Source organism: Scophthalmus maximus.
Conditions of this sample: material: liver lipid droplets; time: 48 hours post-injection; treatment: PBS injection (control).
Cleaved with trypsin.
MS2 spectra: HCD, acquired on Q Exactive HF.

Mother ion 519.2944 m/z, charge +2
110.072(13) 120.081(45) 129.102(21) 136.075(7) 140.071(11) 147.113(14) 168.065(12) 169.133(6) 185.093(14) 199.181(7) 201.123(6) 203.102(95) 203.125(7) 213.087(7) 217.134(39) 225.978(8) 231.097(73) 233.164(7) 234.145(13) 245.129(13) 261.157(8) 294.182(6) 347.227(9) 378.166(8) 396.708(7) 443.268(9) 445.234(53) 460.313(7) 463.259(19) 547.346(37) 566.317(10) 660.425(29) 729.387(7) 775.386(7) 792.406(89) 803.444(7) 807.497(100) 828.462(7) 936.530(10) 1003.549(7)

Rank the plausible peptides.
TEFLSLLSK
Confidence: 90%
Also possible: -

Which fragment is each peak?
147.113,y1 +K
234.145,y2 +S
347.227,y3 +L
460.313,y4 +L
547.346,y5 +S
660.425,y6 +L
807.497,y7 +F
231.097,b2 +TE
378.166,b3 +F
129.102,y1-H2O
213.087,b2-H2O
203.102,a2
201.123,LS internal
120.081,immonium F

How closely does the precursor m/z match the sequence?
Computed m/z 519.2975, giving -6.0 ppm error.

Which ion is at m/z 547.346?
mz=547.346; ion=y5; description=the last 5 residues (SLLSK), charge 1+

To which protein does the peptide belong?
Osteoclast-stimulating factor 1 (F2P81_005463, A0A6A4TGE3), residues 1812 to 1820; it is shared, with other genes numbering 2.